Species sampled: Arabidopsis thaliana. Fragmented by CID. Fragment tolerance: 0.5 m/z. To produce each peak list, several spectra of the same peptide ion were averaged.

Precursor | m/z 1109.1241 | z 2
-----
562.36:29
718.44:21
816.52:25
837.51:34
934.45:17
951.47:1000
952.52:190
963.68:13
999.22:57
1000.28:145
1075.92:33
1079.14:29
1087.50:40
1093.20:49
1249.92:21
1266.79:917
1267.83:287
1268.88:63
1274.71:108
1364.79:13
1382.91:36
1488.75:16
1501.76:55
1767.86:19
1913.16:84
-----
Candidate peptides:
  [+304.2054]-C[+57.0215]ELEDPLILIHEK[+304.2054] (60%)
  something unlisted (40%)
Peak annotations: 562.36 -> y2-H2O, 951.47 -> b5, 952.52 -> b5 isotope, 1249.92 -> y8-NH3, 1266.79 -> y8, 1267.83 -> y8 isotope, 1274.71 -> b8, 1364.79 -> y9-NH3